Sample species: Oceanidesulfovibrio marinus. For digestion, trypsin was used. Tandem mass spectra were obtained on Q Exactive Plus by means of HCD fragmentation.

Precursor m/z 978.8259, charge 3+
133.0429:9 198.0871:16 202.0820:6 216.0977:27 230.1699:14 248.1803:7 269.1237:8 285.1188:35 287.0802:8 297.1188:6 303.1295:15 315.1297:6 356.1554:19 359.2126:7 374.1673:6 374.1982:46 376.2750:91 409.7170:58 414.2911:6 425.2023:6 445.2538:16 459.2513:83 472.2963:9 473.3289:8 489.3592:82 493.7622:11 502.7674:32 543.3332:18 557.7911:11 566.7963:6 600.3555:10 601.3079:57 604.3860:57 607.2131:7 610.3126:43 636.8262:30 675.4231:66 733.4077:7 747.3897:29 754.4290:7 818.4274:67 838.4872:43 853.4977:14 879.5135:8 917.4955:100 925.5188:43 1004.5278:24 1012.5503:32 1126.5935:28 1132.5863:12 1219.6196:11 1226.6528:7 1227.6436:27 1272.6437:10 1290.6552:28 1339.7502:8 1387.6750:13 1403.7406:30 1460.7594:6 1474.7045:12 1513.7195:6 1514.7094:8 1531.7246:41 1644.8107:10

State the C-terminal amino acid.
Lysine (K).

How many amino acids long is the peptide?
Peptide length = 24 residues.

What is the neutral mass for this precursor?
2933.456 Da. Working: subtract the proton mass 1.00728 from the m/z, then multiply by 3.

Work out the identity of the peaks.
376.28 = y1, 489.36 = y2, 604.39 = y3, 675.42 = y4, 838.49 = y5, 925.52 = y6, 1012.55 = y7, 1126.59 = y8, 1227.64 = y9, 1387.68 = y10, 1474.70 = y11, 1531.72 = y12, 1644.81 = y13, 359.21 = b1, 472.30 = b2, 543.33 = b3, 600.36 = b4, 747.39 = b5, 818.43 = b6, 917.50 = b7, 1004.53 = b8, 1132.59 = b9, 1219.62 = b10, 1290.66 = b11, 1403.74 = b12, 1460.76 = b13, 1513.72 = y12-H2O, 1514.71 = y12-NH3, 754.43 = b6-CH4SO, 853.50 = b7-CH4SO, 1226.65 = b11-CH4SO, 1272.64 = b11-H2O, 198.09 = internal-SQ-H2O, 202.08 = internal-NS, 216.10 = internal-SQ, 285.12 = internal-SQS-H2O, 303.13 = internal-SQS, 374.17 = internal-SQSA, 133.04 = C(cam) immonium, 230.17 = whole tag

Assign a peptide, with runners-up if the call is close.
[TMT6plex]-ELAGM[Oxidation]AVSQSAIGSC[Carbamidomethyl]TNSSYADLK[TMT6plex] [high]

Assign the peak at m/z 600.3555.
m/z 600.3555 = b4; the first 4 residues (ELAG), charge 1+.